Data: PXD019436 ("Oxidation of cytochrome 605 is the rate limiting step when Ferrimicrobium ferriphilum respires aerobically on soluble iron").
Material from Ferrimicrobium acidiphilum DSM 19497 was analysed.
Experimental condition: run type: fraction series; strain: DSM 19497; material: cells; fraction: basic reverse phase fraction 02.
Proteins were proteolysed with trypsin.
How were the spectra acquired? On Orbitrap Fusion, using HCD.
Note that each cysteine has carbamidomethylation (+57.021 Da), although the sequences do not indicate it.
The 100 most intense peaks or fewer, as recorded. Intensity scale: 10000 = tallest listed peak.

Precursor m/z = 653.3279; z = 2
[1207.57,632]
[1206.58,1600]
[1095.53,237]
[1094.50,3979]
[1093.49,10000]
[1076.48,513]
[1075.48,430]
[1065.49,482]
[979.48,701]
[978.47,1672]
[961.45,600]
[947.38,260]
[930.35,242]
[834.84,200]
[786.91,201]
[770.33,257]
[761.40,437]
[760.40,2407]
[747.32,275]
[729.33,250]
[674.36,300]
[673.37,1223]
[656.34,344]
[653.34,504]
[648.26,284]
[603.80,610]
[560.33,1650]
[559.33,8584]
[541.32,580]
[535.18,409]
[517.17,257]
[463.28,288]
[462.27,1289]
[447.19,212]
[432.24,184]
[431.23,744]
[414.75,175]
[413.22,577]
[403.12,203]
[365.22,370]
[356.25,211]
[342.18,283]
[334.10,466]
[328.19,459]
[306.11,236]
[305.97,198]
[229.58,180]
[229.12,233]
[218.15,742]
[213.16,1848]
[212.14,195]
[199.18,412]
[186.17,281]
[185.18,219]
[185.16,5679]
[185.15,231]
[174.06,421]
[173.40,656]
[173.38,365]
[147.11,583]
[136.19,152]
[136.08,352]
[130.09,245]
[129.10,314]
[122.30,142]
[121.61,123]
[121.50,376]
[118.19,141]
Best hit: VLDW(diox)SNPPFAK
Assignment confidence: 0.90
Modifications: dioxidation on W4; Formula: C61H88N14O18; Monoisotopic mass: 1304.6401 Da; Share of listed intensity explained: 84%; Backbone bonds with an ion: 10 of 10; From protein: Acetate--CoA ligase (acsA2, A0A0D8FRT3); Protein's organism: Ferrimicrobium acidiphilum; Order not fixed by the main ion series: none
Peak identities:
1093.49	y9+
559.33	y5+
185.16	a2+
1094.50	y9+ 13C
760.40	y7+
213.16	b2+
978.47	y8+
560.33	y5+ 13C
1206.58	y10+
462.27	y4+
673.37	y6+
218.15	y2+
979.48	y8+ 13C
1207.57	y10+ 13C
603.80	y10++
961.45	y8-NH3+
147.11	y1+
413.22	internal PPFA
1076.48	y9-NH3+
334.10	internal DW(diox)
328.19	b3+
761.40	y7+ 13C
1075.48	y9-H2O+
535.18	internal DW(diox)SN
365.22	y3+
656.34	y6-NH3+
129.10	y1-H2O+
674.36	y6+ 13C
463.28	y4+ 13C
342.18	internal PPF
186.17	a2+ 13C
729.33	b6-H2O+
130.09	y1-NH3+
306.11	internal W(diox)S
229.12	internal LD
447.19	internal LDW(diox)